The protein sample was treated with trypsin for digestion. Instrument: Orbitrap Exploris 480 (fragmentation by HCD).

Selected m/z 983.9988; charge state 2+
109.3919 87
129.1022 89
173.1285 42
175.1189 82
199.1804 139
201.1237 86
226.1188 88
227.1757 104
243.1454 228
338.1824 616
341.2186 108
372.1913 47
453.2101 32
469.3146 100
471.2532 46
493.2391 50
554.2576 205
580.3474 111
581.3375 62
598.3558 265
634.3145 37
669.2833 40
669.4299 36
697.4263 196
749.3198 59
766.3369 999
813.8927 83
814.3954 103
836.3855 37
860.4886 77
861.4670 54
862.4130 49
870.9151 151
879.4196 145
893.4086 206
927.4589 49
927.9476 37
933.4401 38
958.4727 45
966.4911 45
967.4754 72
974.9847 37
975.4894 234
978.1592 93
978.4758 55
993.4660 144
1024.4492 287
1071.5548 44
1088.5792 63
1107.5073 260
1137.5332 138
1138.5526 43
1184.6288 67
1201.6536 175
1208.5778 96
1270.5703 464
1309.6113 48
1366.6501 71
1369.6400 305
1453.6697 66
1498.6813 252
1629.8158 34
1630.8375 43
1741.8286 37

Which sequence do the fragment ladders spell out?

Neutral mass 1965.983 Da (precursor m/z 983.9988, 2+).

y series, C-terminal end first, starting from the mass of water plus a proton (19.018):
y1 175.1189: +156.1011 = R
y2 338.1824: +163.0635 = Y
y3 453.2101: +115.0277 = D
y4 554.2576: +101.0475 = T
y5 669.2833: +115.0257 = D
y6 766.3369: +97.0536 = P
y7 879.4196: +113.0827 = L/I
y8 993.4660: +114.0464 = N
y9 1107.5073: +114.0413 = N
y10 1270.5703: +163.0630 = Y
y11 1369.6400: +99.0697 = V
y12 1498.6813: +129.0413 = E
Final y -> MH+: 468.31 = an open gap

For the b series, read from the N-terminus and start from a proton (1.007):
b2 227.1757: +226.1684 = a gap consistent with L/I + L/I
b3 341.2186: +114.0429 = N
b4 469.3146: +128.0960 = K
b5 598.3558: +129.0412 = E
b6 697.4263: +99.0705 = V
b7 860.4886: +163.0623 = Y
b9 1088.5792: +228.0906 = a gap that could be M + P, or N + N
b10 1201.6536: +113.0744 = L/I
b? 1629.8158: +428.1622 = an open gap
Step from the final b ion to the whole peptide (MH+ - H2O): 319.16 = a gap that could be R + Y

From these steps alone: <226.1684>NKEVYNNLPDTDYR. Read L as L or I.

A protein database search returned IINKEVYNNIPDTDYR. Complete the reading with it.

II accounts for the 226.1684 gap (calc. 226.168).
The whole peptide comes to 1965.980 Da, against 1965.983 measured.

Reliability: 99%
Annotation: 175.12 -> y1, 199.18 -> a2, 227.18 -> b2, 243.15 -> int. NK, 338.18 -> y2, 341.22 -> b3, 372.19 -> int. NKE, 453.21 -> y3, 469.31 -> b4, 471.25 -> int. NKEV, 554.26 -> y4, 580.35 -> b5-H2O, 598.36 -> b5, 669.28 -> y5, 669.43 -> a6, 697.43 -> b6, 766.34 -> y6, 813.89 -> y13++, 814.40 -> y13++ M+1, 860.49 -> b7, 870.92 -> y14++, 879.42 -> y7, 927.46 -> y15++, 974.98 -> precursor-H2O++, 975.49 -> precursor-NH3++, 993.47 -> y8, 1071.55 -> b9-NH3, 1088.58 -> b9, 1107.51 -> y9, 1184.63 -> b10-NH3, 1201.65 -> b10, 1270.57 -> y10, 1369.64 -> y11, 1498.68 -> y12, 1629.82 -> b14
Likely interfering peptide: TVLSNSGTAIMGSANASGSSR, 2+, precursor 984.48. Ions: 201.12 -> b2, 493.24 -> y5, 836.39 -> y9, 893.41 -> y10, 1024.45 -> y11, 1137.53 -> y12, 1208.58 -> y13, 1309.61 -> y14, 1453.67 -> y16